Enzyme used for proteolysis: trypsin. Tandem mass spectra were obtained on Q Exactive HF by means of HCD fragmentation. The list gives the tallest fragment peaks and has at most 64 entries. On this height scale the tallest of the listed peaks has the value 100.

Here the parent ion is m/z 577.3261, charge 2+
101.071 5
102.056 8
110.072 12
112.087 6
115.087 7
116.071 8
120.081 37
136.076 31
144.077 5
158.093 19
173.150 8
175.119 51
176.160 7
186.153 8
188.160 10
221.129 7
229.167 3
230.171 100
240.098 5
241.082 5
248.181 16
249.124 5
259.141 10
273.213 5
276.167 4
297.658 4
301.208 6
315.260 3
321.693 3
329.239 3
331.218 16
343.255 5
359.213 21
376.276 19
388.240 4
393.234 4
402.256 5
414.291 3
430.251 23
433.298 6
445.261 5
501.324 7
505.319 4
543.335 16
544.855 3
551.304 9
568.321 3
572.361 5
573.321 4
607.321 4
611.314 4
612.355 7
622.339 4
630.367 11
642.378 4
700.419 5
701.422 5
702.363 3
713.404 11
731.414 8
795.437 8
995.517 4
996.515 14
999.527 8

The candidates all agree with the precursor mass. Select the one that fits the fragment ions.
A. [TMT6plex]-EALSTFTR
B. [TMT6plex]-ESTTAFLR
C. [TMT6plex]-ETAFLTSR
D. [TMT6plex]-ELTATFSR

Result: A, [TMT6plex]-EALSTFTR. Matched b and y ion counts: 9 for A, 3 for B, 3 for C and 3 for D.

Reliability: 99%
Peak identities:
m/z 175.119: y1 +R
m/z 276.167: y2 +T
m/z 611.314: y5 +STF
m/z 795.437: y7 +AL
m/z 359.213: b1 +[TMT6plex]-E
m/z 430.251: b2 +A
m/z 543.335: b3 +L
m/z 630.367: b4 +S
m/z 731.414: b5 +T
m/z 158.093: y1-NH3
m/z 259.141: y2-NH3
m/z 612.355: b4-H2O
m/z 713.404: b5-H2O
m/z 331.218: a1
m/z 402.256: a2
m/z 568.321: precursor-H2O(2+)
m/z 102.056: imm E
m/z 112.087: imm R-NH3
m/z 120.081: imm F
m/z 230.171: cleaved tag